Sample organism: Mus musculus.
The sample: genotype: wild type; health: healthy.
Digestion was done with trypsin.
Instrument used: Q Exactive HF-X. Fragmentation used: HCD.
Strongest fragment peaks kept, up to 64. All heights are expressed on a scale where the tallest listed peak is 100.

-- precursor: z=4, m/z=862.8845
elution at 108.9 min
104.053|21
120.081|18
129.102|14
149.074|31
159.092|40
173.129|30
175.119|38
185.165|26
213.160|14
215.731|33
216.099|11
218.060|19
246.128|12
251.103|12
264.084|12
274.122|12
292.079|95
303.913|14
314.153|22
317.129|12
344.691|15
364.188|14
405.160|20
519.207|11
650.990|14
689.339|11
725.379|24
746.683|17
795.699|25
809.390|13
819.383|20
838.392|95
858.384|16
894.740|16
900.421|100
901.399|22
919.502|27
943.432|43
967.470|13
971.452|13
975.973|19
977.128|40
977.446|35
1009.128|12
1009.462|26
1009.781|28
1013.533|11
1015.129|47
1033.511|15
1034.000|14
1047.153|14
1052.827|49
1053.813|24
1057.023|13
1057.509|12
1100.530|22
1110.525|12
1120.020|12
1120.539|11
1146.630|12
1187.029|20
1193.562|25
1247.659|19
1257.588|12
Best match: unassigned